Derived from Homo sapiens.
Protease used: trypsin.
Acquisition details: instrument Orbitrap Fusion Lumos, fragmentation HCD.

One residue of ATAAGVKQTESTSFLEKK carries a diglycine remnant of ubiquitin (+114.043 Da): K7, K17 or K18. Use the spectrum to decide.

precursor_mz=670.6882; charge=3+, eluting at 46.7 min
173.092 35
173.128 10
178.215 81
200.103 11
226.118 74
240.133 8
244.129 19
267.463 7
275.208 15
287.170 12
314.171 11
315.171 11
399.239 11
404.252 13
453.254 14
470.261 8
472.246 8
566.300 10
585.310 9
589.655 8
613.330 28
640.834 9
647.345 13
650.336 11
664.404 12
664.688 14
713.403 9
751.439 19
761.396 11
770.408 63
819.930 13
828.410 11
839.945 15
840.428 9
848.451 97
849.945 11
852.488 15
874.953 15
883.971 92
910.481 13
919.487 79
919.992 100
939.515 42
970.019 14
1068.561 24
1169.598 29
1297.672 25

Judged by y8 at 939.515, y10 at 1169.598 and y11 at 1297.672, the fit is to K7 and not to K17. K7 fits y8 at 939.515, y10 at 1169.598 and y11 at 1297.672; the alternative, K18, fails to. The modification resides on K7; written in full, ATAAGVK[GG]QTESTSFLEKK.

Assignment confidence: 99%
Assignments: 275.208 = y2, 404.252 = y3, 664.404 = y5, 751.439 = y6, 852.488 = y7, 939.515 = y8, 470.261 = y8²⁺, 1068.561 = y9, 1169.598 = y10, 585.310 = y10²⁺, 1297.672 = y11, 770.408 = y12²⁺, 819.930 = y13²⁺, 848.451 = y14²⁺, 883.971 = y15²⁺, 919.487 = y16²⁺, 613.330 = y16³⁺, 970.019 = y17²⁺, 173.092 = b2, 244.129 = b3, 315.171 = b4, 713.403 = b7, 640.834 = y11-NH3²⁺, 761.396 = y12-H2O²⁺, 839.945 = y14-NH3²⁺, 874.953 = y15-H2O²⁺, 910.481 = y16-H2O²⁺, 226.118 = b3-H2O, 453.254 = b6-H2O, 287.170 = a4, 664.688 = p-H2O³⁺, 200.103 = internal AAG, 399.239 = internal GVK[GG], 919.992 = y16²⁺ M+1